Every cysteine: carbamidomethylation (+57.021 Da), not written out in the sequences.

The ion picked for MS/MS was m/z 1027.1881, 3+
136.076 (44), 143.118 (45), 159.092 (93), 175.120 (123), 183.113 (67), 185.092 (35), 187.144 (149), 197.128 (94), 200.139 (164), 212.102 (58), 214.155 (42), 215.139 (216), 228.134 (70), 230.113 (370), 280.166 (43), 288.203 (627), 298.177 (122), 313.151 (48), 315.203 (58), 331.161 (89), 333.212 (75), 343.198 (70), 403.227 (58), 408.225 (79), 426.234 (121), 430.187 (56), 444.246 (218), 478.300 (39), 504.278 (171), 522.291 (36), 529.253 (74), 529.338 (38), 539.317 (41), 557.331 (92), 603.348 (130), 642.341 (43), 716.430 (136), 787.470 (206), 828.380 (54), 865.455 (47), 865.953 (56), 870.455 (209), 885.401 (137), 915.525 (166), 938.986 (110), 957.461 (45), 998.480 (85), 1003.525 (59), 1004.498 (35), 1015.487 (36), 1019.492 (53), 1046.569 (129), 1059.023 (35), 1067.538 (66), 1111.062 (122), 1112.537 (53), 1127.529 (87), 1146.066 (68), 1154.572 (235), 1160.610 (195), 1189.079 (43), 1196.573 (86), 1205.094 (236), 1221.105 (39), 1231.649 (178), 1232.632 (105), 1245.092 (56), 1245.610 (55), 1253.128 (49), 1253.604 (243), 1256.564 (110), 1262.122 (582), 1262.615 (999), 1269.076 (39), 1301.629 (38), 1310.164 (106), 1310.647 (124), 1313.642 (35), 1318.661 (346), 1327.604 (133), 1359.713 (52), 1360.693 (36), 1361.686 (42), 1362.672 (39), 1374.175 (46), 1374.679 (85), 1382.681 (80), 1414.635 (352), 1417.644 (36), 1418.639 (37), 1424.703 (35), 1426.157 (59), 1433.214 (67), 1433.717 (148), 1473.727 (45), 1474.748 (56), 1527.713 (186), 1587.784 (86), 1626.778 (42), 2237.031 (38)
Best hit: LTTQINTSSQEFK[Methyl]NNQANMQALVTDLR
Confidence: 90%
PTMs: methylation on K13 | Chemical formula: C129H215N39O46S | Theoretical neutral mass: 3078.5404 Da | Explained intensity: 69% | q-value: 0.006 | Taxon: Legionella pneumophila
Interpreted peaks:
m/z 175.120: y1
m/z 288.203: y2
m/z 403.227: y3
m/z 504.278: y4
m/z 603.348: y5
m/z 716.430: y6
m/z 787.470: y7
m/z 915.525: y8
m/z 1046.569: y9
m/z 1160.610: y10
m/z 1231.649: y11
m/z 1359.713: y12
m/z 1587.784: y14
m/z 865.455: y15++
m/z 938.986: y16++
m/z 1067.538: y18++
m/z 1111.062: y19++
m/z 1154.572: y20++
m/z 1205.094: y21++
m/z 1262.122: y22++
m/z 1318.661: y23++
m/z 1382.681: y24++
m/z 1433.214: y25++
m/z 215.139: b2
m/z 444.246: b4
m/z 557.331: b5
m/z 1059.023: y18-NH3++
m/z 1146.066: y20-NH3++
m/z 1196.573: y21-NH3++
m/z 1253.604: y22-NH3++
m/z 1374.175: y24-NH3++
m/z 1424.703: y25-NH3++
m/z 197.128: b2-H2O
m/z 298.177: b3-H2O
m/z 426.234: b4-H2O
m/z 539.317: b5-H2O
m/z 1474.748: b13-H2O
m/z 187.144: a2
m/z 529.338: a5
m/z 200.139: int. IN-CO
m/z 212.102: int. TQ-H2O
m/z 228.134: int. IN
m/z 230.113: int. TQ
m/z 313.151: int. TTQ-H2O
m/z 331.161: int. TTQ
m/z 343.198: int. TQI
m/z 865.953: y15++ M+1
m/z 1262.615: y22++ M+1
m/z 1374.679: y24-NH3++ M+1
m/z 1433.717: y25++ M+1

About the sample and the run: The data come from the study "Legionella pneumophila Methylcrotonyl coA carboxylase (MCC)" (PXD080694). The study covers Legionella pneumophila subsp. pneumophila and Legionella pneumophila subsp. pneumophila str. Philadelphia 1. Endogenous methylcrotonyl-CoA carboxylase from Legionella pneumophila was purified by affinity chromatography and resolved by SDS-PAGE. Excised gel bands were analysed by mass spectrometry to confirm the protein components identified in the cryo-EM structure. Recorded for this sample: strain: Philadelphia 1 (ATCC 33152); extract: StrepXT affinity purification, SDS-PAGE gel band. Enzyme used for proteolysis: trypsin. Measured on Orbitrap Exploris 240.